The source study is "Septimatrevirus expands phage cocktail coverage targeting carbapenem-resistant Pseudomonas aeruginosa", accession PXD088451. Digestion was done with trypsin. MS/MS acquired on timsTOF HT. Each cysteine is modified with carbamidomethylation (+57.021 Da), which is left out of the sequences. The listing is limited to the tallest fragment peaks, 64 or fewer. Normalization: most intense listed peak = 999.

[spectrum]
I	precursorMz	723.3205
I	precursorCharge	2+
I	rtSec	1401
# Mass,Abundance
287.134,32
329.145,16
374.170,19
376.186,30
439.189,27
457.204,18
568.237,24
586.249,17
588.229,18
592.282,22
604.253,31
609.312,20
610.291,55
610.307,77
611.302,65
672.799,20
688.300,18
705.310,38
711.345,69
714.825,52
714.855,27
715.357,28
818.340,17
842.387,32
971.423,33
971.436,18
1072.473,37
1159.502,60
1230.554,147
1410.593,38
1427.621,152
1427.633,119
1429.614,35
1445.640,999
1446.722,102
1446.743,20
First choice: TNASTEMTPHGGN[+0.9840]K
Confidence: fairly high
Formula: C57H92N18O24S
Precursor error: +0.8 ppm
Intensity explained: 64%
Bonds covered: 9 of 13
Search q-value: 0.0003
Precursor neutral mass: 1444.626 Da
Identified fragments: p+ at 1445.64; y12+ at 1230.55; y7+ at 711.35; y11+ at 1159.50; y6+ at 610.29; y10+ at 1072.47; y9+ at 971.42; y8+ at 842.39; b3+ at 287.13; b6+ at 604.25; y4+ at 376.19; y13++ at 672.80; b4+ at 374.17; b5-H2O+ at 457.20; b6-H2O+ at 586.25; b8-H2O+ at 818.34